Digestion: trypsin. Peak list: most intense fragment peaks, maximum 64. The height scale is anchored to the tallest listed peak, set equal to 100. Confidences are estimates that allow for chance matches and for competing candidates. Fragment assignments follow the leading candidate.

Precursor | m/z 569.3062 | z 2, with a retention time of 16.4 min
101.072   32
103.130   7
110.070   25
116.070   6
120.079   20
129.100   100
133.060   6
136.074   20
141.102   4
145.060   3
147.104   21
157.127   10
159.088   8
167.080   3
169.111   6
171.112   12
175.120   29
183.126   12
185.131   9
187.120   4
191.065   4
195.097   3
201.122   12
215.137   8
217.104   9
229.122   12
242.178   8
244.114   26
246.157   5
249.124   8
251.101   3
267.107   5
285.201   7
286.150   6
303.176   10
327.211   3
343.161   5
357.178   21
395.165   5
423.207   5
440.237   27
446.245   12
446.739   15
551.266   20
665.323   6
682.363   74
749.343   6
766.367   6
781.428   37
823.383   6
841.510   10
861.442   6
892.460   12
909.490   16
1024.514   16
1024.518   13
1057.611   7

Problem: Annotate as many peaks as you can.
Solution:
* 175.120 = y1
* 303.176 = y2
* 440.237 = y3
* 682.363 = y5
* 781.428 = y6
* 909.490 = y7
* 1024.518 = y8
* 229.122 = b2
* 357.178 = b3
* 286.150 = y2-17
* 423.207 = y3-17
* 551.266 = y4-18
* 892.460 = y7-17
* 446.245 = y7-18^2
* 446.739 = y7-17^2
* 201.122 = a2
* 267.107 = int(EH)
* 343.161 = int(DQV)
* 395.165 = int(EHQ)
* 101.072 = Q immonium
* 110.070 = H immonium

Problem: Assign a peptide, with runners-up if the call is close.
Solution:
1) LDQVLEHQR (99%)

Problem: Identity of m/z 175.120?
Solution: That peak, m/z 175.120, is y1: the last residue (R), charge 1+.

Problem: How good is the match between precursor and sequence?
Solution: The calculated m/z comes out at 569.3042, for an error of +3.5 ppm.

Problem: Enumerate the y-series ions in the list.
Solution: y1, y2, y3, y5, y6, y7 and y8.

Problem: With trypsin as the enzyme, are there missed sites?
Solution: Count: 0.